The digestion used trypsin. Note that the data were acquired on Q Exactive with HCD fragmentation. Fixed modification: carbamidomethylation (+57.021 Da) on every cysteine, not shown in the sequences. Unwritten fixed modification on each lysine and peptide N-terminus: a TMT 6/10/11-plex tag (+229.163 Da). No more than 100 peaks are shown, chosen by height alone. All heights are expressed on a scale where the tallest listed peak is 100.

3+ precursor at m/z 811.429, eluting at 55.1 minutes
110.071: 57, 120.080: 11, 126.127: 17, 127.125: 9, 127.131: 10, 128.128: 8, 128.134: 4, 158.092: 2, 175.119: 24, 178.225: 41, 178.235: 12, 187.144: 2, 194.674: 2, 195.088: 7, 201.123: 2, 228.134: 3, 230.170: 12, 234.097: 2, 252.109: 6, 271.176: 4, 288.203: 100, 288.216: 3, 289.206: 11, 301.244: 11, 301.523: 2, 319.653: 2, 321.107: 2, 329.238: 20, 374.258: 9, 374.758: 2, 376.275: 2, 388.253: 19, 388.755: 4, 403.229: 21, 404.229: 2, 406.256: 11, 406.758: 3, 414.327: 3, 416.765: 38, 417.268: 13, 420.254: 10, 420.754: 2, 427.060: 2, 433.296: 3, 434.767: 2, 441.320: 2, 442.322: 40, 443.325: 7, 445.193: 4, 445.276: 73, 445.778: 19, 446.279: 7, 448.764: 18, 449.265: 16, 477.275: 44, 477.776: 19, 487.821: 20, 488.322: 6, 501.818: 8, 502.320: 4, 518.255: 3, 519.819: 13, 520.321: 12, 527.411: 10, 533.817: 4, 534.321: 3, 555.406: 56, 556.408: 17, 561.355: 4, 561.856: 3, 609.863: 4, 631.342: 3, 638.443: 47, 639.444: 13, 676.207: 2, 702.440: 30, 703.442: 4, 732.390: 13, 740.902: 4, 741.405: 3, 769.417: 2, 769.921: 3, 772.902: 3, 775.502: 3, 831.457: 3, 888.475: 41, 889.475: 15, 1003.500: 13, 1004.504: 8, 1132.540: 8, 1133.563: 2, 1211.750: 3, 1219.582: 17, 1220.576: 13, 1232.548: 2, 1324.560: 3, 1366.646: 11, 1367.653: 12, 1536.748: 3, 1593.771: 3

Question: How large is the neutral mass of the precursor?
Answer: Computed: 2431.265 Da. Method: (m/z − 1.00728) × 3.

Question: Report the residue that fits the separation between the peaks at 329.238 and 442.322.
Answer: Spacing 113.084 -> leucine or isoleucine (L/I), residue mass 113.084.

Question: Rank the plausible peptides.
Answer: VLIM[+15.9949]HGGLFSEDGVTLDDIR, probability 99%

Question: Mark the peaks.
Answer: 110.07: imm(H); 120.08: imm(F); 126.13: reporter ion; 127.13: reporter ion; 127.13: reporter ion; 128.13: reporter ion; 128.13: reporter ion; 158.09: y1-NH3; 175.12: y1; 195.09: HG internal; 201.12: VT internal; 228.13: GGL internal; 230.17: cleaved tag; 252.11: HGG internal; 271.18: y2-NH3; 288.20: y2; 289.21: y2 isotope; 301.24: a1; 329.24: b1; 403.23: y3; 404.23: y3 isotope; 414.33: a2; 420.25: b5^2+; 420.75: b5^2+ isotope; 442.32: b2; 443.33: b2 isotope; 445.19: TLDD internal; 448.76: b6^2+; 449.27: b6^2+ isotope; 477.28: b7^2+; 477.78: b7^2+ isotope; 518.26: y4; 527.41: a3; 533.82: b8^2+; 534.32: b8^2+ isotope; 555.41: b3; 556.41: b3 isotope; 631.34: y5; 638.44: b4-CH4SO; 639.44: b4-CH4SO isotope; 702.44: b4; 703.44: b4 isotope; 732.39: y6; 772.90: b12^2+; 775.50: b5-CH4SO; 831.46: y7; 888.48: y8; 889.48: y8 isotope; 1003.50: y9; 1004.50: y9 isotope; 1132.54: y10; 1219.58: y11; 1220.58: y11 isotope; 1366.65: y12; 1367.65: y12 isotope; 1536.75: y14; 1593.77: y15

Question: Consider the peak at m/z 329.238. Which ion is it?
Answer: That's b1 at m/z 329.238, in other words the first residue (V), charge 1+.

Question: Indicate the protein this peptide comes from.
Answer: Serine/threonine-protein phosphatase 5 (Ppp5c, P53042), residues 348 to 367; it is shared, with other genes numbering 1.

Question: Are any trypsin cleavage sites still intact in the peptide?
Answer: There are none.